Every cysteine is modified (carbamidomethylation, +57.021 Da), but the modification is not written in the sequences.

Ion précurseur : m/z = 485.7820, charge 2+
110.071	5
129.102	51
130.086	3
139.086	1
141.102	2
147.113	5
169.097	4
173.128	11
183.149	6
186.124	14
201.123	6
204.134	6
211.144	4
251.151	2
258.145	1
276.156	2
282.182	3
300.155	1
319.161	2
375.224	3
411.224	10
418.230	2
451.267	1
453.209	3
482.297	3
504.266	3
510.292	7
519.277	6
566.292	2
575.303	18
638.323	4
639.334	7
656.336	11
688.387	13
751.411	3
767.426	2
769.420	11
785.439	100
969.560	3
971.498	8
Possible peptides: {"GKPLAEVEK": "99%"}
Chemical formula: C43H75N11O14; Monoisotopic mass: 969.5495 Da; Explained intensity: 74%; Bond coverage: 7 of 8; Peptide ends: one end was not made by the enzyme; Order taken from the database: G1-K2
Labelled peaks: 785.439 y7 | 129.102 y1-H2O | 575.303 y5 | 186.124 b2 | 688.387 y6 | 411.224 PLAE internal | 510.292 PLAEV internal | 639.334 PLAEVE internal | 183.149 PL-CO internal | 147.113 y1 | 211.144 PL internal | 169.097 b2-NH3 | 504.266 y4 | 130.086 y1-NH3 | 375.224 y3 | 282.182 PLA internal | 767.426 y7-H2O | 276.156 y2 | 300.155 AEV internal | 258.145 y2-H2O

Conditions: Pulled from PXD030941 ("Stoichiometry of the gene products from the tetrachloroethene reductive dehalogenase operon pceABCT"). Protein digestion was performed with trypsin. Acquired on Orbitrap Exploris 480.